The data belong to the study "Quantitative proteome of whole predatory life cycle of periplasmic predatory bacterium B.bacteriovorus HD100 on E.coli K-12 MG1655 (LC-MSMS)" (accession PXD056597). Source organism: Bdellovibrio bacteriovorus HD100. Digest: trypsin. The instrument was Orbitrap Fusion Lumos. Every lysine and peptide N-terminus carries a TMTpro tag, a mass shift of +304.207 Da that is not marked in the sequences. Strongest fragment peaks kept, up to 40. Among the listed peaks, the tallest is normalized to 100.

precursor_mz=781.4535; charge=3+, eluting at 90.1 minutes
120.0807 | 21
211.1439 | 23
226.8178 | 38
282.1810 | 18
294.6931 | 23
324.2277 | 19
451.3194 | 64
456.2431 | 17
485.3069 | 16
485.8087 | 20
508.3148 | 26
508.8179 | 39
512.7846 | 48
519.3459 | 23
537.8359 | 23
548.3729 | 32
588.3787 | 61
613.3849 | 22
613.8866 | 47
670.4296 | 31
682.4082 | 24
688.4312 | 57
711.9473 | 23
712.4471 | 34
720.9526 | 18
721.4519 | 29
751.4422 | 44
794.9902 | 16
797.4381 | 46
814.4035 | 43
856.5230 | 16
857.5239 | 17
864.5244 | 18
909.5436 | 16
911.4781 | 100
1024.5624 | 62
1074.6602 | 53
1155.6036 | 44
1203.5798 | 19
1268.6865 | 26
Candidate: TLYDNLMLPLLYHK
ID confidence: confident
Other contenders: none
Modifications: only the fixed ones | Molecular formula: C98[13C]14H178N20[15N]4O27S | Monoisotopic mass: 2341.3365 Da | Explained intensity: 50% | Source protein: ABC transporter ATP-binding protein (Bd1769, Q6MM73) | Position in protein: 99-112 | Species: Bdellovibrio bacteriovorus | Stretches of unproven order: T1-L2, P9-L10
Matched peaks:
  451.3194 y1
  588.3787 y2
  294.6931 y2^2
  751.4422 y3
  864.5244 y4
  1074.6602 y6
  537.8359 y6^2
  519.3459 b2
  682.4082 b3
  797.4381 b4
  911.4781 b5
  1024.5624 b6
  1155.6036 b7
  1268.6865 b8
  211.1439 internal LP
  324.2277 internal LPL